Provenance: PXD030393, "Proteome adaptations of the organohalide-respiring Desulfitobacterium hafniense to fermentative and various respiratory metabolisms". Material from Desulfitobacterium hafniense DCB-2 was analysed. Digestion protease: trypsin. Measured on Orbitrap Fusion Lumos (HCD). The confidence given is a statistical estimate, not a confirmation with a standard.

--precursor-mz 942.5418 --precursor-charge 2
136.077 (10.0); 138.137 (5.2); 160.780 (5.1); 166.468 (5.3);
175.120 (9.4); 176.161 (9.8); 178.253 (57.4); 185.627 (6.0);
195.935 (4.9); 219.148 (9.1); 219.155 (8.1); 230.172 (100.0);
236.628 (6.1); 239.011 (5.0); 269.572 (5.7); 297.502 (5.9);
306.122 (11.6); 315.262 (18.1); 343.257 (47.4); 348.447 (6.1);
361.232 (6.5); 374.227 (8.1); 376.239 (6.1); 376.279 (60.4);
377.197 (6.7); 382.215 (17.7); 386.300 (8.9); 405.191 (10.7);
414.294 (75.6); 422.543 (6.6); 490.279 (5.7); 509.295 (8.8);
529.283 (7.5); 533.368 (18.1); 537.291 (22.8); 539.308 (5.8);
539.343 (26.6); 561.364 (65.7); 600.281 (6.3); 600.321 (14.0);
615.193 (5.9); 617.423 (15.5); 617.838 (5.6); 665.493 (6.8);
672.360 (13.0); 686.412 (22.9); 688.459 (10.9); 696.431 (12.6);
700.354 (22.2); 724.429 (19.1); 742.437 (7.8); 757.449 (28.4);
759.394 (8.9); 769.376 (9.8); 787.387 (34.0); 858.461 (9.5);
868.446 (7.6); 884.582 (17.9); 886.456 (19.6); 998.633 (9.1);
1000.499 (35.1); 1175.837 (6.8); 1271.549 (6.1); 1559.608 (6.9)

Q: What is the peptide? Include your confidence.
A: (+229.16)-GSYYSVNPVALQK(+229.16)
Conf.: 0.99

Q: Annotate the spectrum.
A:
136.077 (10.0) Y immonium; 138.137 (5.2) n/a; 160.780 (5.1) n/a; 166.468 (5.3) n/a;
175.120 (9.4) n/a; 176.161 (9.8) n/a; 178.253 (57.4) n/a; 185.627 (6.0) n/a;
195.935 (4.9) n/a; 219.148 (9.1) n/a; 219.155 (8.1) n/a; 230.172 (100.0) intact tag;
236.628 (6.1) n/a; 239.011 (5.0) n/a; 269.572 (5.7) n/a; 297.502 (5.9) n/a;
306.122 (11.6) n/a; 315.262 (18.1) n/a; 343.257 (47.4) n/a; 348.447 (6.1) n/a;
361.232 (6.5) n/a; 374.227 (8.1) b2; 376.239 (6.1) n/a; 376.279 (60.4) y1;
377.197 (6.7) n/a; 382.215 (17.7) n/a; 386.300 (8.9) n/a; 405.191 (10.7) n/a;
414.294 (75.6) n/a; 422.543 (6.6) n/a; 490.279 (5.7) n/a; 509.295 (8.8) a3;
529.283 (7.5) n/a; 533.368 (18.1) n/a; 537.291 (22.8) b3; 539.308 (5.8) n/a;
539.343 (26.6) n/a; 561.364 (65.7) n/a; 600.281 (6.3) n/a; 600.321 (14.0) n/a;
615.193 (5.9) n/a; 617.423 (15.5) y3; 617.838 (5.6) n/a; 665.493 (6.8) n/a;
672.360 (13.0) a4; 686.412 (22.9) n/a; 688.459 (10.9) y4; 696.431 (12.6) n/a;
700.354 (22.2) b4; 724.429 (19.1) n/a; 742.437 (7.8) n/a; 757.449 (28.4) n/a;
759.394 (8.9) a5; 769.376 (9.8) b5-H2O; 787.387 (34.0) b5; 858.461 (9.5) a6;
868.446 (7.6) b6-H2O; 884.582 (17.9) y6; 886.456 (19.6) b6; 998.633 (9.1) y7;
1000.499 (35.1) b7; 1175.837 (6.8) n/a; 1271.549 (6.1) n/a; 1559.608 (6.9) n/a

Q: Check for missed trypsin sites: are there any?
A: There are none.

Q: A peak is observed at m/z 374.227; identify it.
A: m/z 374.227 is b2: the first 2 residues (GS), charge 1+.